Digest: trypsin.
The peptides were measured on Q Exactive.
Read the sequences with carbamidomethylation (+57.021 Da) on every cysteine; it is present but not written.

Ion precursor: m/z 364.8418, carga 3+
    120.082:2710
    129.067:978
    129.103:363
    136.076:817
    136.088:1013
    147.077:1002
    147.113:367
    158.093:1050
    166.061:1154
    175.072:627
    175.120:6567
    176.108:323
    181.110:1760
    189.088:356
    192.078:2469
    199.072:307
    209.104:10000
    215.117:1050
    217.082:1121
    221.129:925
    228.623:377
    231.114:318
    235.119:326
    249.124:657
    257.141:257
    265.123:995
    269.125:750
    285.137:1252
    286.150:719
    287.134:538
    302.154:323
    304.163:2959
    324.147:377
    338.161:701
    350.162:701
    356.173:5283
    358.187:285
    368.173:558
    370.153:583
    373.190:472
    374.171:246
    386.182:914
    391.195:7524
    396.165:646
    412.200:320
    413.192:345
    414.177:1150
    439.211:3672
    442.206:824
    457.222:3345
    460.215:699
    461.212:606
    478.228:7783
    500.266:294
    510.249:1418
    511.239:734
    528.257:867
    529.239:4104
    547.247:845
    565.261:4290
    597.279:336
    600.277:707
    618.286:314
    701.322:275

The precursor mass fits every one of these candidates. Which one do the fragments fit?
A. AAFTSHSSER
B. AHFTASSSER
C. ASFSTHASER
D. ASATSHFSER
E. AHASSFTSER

It's B: AHFTASSSER. Matched b and y ions: 5 for A, 10 for B, 4 for C, 5 for D and 5 for E.

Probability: 99%
Identified fragments:
- 120.082: immonium F
- 147.077: internal-SS-CO
- 158.093: y1-NH3
- 175.072: internal-SS
- 175.120: y1
- 181.110: a2
- 189.088: internal-SE-CO
- 199.072: internal-SE-H2O
- 209.104: b2
- 217.082: internal-SE
- 221.129: internal-FT-CO
- 231.114: internal-FT-H2O
- 249.124: internal-FT
- 257.141: internal-HF-CO
- 285.137: internal-HF
- 286.150: y2-H2O
- 287.134: y2-NH3
- 304.163: y2
- 338.161: b3-H2O
- 356.173: b3
- 368.173: internal-HFT-H2O
- 374.171: y3-NH3
- 386.182: internal-HFT
- 391.195: y3
- 439.211: b4-H2O
- 457.222: b4
- 460.215: y4-H2O
- 478.228: y4
- 500.266: a5
- 510.249: b5-H2O
- 511.239: y9(2+)
- 528.257: b5
- 547.247: y5-H2O
- 565.261: y5
- 597.279: b6-H2O
- 618.286: y6-H2O